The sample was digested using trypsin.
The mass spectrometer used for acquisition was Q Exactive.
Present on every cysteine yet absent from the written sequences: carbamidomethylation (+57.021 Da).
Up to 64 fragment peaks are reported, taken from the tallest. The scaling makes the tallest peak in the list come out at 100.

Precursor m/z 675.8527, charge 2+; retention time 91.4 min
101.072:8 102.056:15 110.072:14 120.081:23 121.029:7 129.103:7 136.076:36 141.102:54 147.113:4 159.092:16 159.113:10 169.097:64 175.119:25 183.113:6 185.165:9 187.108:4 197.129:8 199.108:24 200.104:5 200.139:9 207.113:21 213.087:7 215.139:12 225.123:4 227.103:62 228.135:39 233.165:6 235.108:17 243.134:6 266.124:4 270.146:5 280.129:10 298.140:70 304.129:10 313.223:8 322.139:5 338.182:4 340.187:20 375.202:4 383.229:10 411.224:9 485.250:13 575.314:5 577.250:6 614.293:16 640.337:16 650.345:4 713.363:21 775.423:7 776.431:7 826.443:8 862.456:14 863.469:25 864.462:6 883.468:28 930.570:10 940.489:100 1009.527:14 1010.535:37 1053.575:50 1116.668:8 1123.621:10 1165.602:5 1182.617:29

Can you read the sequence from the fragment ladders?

For the precursor at m/z 675.8527 in charge state 2+, the neutral mass is 1349.691 Da.

We read the y series from the C-terminus, starting from water plus a proton (19.018):
y1 175.119: +156.101 = R
y2 338.182: +163.063 = Y
y3 485.250: +147.068 = F
y4 614.293: +129.043 = E
y5 713.363: +99.070 = V
y6 826.443: +113.080 = L/I
y7 883.468: +57.025 = G
y8 940.489: +57.021 = G
y9 1053.575: +113.086 = L/I
y10 1182.617: +129.042 = E
From the final y ion to the whole peptide (MH+): 168.08 = tentatively A + P, order unknown

Series: b; read from: N-terminus; start: a proton (1.007):
b2 169.097: +168.090 = tentatively A + P, order unknown
b3 298.140: +129.043 = E
b4 411.224: +113.084 = L/I

From these steps alone: (168.090 Da)ELGGLVEFYR. Each L may be isoleucine.

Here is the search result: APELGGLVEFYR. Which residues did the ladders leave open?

168.090 Da is AP, whose residues add up to 168.090.
Whole peptide: calculated 1349.698 Da, measured 1349.691.

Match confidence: fairly confident
Peaks accounted for: 175.119 -> y1, 338.182 -> y2, 485.250 -> y3, 614.293 -> y4, 713.363 -> y5, 826.443 -> y6, 883.468 -> y7, 940.489 -> y8, 1053.575 -> y9, 1182.617 -> y10, 640.337 -> y11++, 169.097 -> b2, 298.140 -> b3, 411.224 -> b4, 280.129 -> b3-H2O, 141.102 -> a2, 270.146 -> a3, 383.229 -> a4, 199.108 -> internal PE-CO, 215.139 -> internal EL-CO, 225.123 -> internal EL-H2O, 227.103 -> internal PE, 228.135 -> internal LGG, 243.134 -> internal EL, 340.187 -> internal PEL, 102.056 -> Imm-E, 120.081 -> Imm-F, 136.076 -> Imm-Y